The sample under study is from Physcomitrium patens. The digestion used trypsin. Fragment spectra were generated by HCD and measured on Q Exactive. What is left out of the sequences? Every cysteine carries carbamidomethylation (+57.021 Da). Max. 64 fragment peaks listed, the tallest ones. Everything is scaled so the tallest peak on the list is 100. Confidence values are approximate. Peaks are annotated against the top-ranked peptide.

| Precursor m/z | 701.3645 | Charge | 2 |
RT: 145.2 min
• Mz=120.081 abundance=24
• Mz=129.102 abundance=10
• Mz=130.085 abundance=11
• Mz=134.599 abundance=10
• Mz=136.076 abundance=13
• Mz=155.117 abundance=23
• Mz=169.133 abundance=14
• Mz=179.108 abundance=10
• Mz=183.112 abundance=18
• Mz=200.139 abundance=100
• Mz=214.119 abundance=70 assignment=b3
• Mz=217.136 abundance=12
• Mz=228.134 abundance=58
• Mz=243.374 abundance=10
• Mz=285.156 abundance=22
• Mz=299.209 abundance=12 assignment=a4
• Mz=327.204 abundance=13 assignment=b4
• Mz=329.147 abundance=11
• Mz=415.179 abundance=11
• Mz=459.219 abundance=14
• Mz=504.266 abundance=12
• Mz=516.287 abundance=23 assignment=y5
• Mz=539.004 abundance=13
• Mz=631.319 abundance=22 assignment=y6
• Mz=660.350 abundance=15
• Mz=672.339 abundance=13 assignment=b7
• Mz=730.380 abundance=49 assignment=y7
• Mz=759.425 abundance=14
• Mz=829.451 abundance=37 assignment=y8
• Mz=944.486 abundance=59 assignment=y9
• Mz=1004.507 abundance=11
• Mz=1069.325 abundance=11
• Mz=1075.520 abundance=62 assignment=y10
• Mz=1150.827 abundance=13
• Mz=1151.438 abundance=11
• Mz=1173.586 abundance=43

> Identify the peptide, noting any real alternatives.
GGVIMDVVDAAQAR
Confidence in the match: confident, 99%
Alternatives: nothing close

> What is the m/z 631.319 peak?
The ion observed at m/z 631.319 is y6. It represents the last 6 residues (DAAQAR), charge 1+.

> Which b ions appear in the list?
b3, b4 and b7.